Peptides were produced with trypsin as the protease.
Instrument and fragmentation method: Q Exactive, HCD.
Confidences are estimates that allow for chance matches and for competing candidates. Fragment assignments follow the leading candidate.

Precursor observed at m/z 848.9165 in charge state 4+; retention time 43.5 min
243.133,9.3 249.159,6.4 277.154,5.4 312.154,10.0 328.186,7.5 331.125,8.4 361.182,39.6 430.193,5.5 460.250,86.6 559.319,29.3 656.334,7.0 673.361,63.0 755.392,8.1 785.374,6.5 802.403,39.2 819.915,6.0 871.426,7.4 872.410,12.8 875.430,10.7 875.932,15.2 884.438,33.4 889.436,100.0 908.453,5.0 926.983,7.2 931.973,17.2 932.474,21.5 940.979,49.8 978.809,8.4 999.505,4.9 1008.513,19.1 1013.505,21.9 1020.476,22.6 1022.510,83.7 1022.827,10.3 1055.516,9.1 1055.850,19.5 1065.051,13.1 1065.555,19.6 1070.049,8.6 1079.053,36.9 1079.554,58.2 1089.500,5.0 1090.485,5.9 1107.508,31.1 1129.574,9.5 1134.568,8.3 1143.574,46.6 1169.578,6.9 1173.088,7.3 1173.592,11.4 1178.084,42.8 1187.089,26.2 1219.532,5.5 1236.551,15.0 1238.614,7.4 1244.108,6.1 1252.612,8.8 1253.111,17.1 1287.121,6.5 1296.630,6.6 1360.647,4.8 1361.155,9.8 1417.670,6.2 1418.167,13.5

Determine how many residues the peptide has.
Number of residues: 29.

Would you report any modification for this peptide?
No reportable modification.

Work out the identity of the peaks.
| m/z | ion |
|---|---|
| 889.44 | y(8) |
| 460.25 | y(4) |
| 1022.51 | b(17)(2+) |
| 673.36 | y(6) |
| 1079.55 | b(18)(2+)+i |
| 940.98 | b(16)(2+) |
| 1143.57 | b(19)(2+) |
| 1178.08 | b(20)-H2O(2+) |
| 361.18 | y(3) |
| 802.40 | y(7) |
| 1079.05 | b(18)(2+) |
| 884.44 | b(15)(2+) |
| 1107.51 | y(10) |
| 559.32 | y(5) |
| 1187.09 | b(20)(2+) |
| 1020.48 | y(9) |
| 1013.51 | b(17)-H2O(2+) |
| 932.47 | b(16)-NH3(2+) |
| 1055.85 | y(27)(3+)+i |
| 931.97 | b(16)-H2O(2+) |
| 1253.11 | b(21)(2+)+i |
| 875.93 | b(15)-H2O(2+)+i |
| 1236.55 | y(11) |
| 1418.17 | b(24)(2+)+i |
| 872.41 | y(8)-NH3 |
| 875.43 | b(15)-H2O(2+) |
| 1361.16 | b(23)(2+)+i |
| 243.13 | internal EI |
| 1055.52 | y(27)(3+) |
| 1252.61 | b(21)(2+) |
| 1070.05 | b(18)-H2O(2+) |
| 978.81 | y(25)(3+) |
| 331.13 | internal SEN |
| 1134.57 | b(19)-H2O(2+) |
| 755.39 | b(13)(2+) |
| 328.19 | b(3) |
| 871.43 | y(8)-H2O |
| 656.33 | y(6)-NH3 |
| 785.37 | y(7)-NH3 |
| 1287.12 | b(22)-H2O(2+) |
| 249.16 | internal IY-CO |
| 1417.67 | b(24)(2+) |
| 819.92 | b(14)(2+) |
| 1090.49 | y(10)-NH3 |
| 430.19 | internal SENV |
| 1219.53 | y(11)-NH3 |
| 277.15 | internal IY |
| 1089.50 | y(10)-H2O |
| 1360.65 | b(23)(2+) |

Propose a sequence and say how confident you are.
- EVVMGIRPENIRDEEIYLESMSENVVEGR [almost certain]

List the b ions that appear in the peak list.
b3, b13, b14, b15, b16, b17, b18, b19, b20, b21, b23 and b24.